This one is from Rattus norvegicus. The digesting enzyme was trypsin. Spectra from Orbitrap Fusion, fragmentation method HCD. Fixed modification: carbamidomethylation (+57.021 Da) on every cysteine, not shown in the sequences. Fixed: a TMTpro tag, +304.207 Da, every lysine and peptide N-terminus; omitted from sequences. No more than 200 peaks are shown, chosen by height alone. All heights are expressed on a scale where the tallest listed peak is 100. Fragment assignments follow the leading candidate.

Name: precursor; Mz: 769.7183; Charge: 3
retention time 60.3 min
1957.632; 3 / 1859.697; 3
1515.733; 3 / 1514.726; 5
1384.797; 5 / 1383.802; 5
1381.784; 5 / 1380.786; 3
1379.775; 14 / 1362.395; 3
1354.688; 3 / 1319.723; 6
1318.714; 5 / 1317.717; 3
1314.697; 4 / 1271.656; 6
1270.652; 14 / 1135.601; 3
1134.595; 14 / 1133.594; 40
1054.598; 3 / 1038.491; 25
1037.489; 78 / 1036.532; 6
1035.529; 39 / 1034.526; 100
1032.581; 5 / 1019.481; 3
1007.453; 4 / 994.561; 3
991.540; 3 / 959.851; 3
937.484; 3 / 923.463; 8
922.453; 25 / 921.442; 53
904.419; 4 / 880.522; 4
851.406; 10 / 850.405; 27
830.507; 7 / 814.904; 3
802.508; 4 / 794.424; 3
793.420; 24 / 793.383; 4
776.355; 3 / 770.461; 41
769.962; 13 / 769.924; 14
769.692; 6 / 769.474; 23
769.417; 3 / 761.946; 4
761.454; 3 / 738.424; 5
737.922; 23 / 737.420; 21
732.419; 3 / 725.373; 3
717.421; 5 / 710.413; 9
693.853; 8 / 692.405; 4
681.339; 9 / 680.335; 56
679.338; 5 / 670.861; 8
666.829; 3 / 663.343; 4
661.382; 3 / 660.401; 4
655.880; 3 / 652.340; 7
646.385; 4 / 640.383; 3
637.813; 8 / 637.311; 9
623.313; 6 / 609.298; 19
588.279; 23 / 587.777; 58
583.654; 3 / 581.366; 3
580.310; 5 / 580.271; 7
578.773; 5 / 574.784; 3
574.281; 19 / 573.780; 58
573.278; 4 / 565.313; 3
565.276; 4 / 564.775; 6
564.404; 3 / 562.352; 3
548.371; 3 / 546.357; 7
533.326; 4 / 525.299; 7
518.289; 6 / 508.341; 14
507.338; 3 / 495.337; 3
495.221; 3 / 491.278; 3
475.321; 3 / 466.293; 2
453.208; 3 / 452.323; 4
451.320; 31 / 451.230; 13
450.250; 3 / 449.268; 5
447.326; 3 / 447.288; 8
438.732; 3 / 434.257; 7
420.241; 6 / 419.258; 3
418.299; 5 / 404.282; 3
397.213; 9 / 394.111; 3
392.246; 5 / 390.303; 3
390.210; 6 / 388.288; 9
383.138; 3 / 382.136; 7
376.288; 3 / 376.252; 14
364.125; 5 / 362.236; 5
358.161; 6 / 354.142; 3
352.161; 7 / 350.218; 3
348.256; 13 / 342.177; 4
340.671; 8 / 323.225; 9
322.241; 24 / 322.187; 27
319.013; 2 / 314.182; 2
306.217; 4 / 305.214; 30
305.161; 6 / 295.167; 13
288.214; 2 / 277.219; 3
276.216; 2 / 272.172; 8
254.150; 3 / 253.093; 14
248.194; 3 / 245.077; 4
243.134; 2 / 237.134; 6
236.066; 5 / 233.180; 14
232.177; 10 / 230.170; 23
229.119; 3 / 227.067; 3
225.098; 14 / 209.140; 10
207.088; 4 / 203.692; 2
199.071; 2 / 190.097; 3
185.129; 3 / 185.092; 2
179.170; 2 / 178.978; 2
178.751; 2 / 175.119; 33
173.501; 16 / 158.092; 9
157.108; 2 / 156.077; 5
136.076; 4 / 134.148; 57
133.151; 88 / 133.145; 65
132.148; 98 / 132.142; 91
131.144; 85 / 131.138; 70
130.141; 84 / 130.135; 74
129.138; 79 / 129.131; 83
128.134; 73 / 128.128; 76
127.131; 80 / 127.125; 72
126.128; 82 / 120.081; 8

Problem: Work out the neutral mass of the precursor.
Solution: Take the m/z, subtract 1.00728, multiply what remains by 3, and you get 2306.133 Da.

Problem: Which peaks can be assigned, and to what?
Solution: imm(F) at 120.08; reporter at 126.13; reporter at 127.13; reporter at 127.13; reporter at 128.13; reporter at 128.13; reporter at 129.13; reporter at 129.14; reporter at 130.14; reporter at 130.14; reporter at 131.14; reporter at 131.14; reporter at 132.14; reporter at 132.15; reporter at 133.15; reporter at 133.15; reporter at 134.15; y1-H2O at 157.11; y1-NH3 at 158.09; y1 at 175.12; int(AI) at 185.13; int(HV-CO) at 209.14; int(DH-CO) at 225.10; int(ED-H2O) at 227.07; int(VE) at 229.12; int(HV) at 237.13; int(IE) at 243.13; int(ED) at 245.08; int(DH) at 253.09; y2-NH3 at 305.16; tag ion at 305.21; tag ion 13C at 306.22; y2 at 322.19; int(AGNV) at 342.18; int(HVI) at 350.22; int(DHV) at 352.16; int(IED) at 358.16; int(EDH-H2O) at 364.13; int(EDH) at 382.14; int(EDH) 13C at 383.14; b1 at 392.25; b2 at 449.27; y3 at 451.23; int(IEDH) at 495.22; b8-H2O++ at 578.77; y4 at 580.27; b8++ at 587.78; b8++ 13C at 588.28; b3 at 609.30; b9++ at 637.31; b9++ 13C at 637.81; a4 at 652.34; y5 at 679.34; b4 at 680.34; b4 13C at 681.34; b10++ at 693.85; y6-NH3 at 776.36; y6 at 793.38; b5 at 793.42; b5 13C at 794.42; b13++ at 814.90; y7 at 850.41; y7 13C at 851.41; y8-NH3 at 904.42; y8 at 921.44; y8 13C at 922.45; y8 13C2 at 923.46; b7-H2O at 1019.48; y9 at 1034.53; y9 13C at 1035.53; y9 13C2 at 1036.53; b7 at 1037.49; b7 13C at 1038.49; y10 at 1133.59; y10 13C at 1134.60; y10 13C2 at 1135.60; y11 at 1270.65; y11 13C at 1271.66; y13 at 1514.73; y13 13C at 1515.73

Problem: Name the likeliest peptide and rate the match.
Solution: SGCAIEDHVIAGNVEEFR
ID confidence: high

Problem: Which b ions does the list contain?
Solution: b1, b2, b3, b4, b5, b7, b8, b9, b10 and b13.

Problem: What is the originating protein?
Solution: Cysteine protease (Atg4c, F1M3M0), residues 63 to 80.

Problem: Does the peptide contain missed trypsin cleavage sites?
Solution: Zero.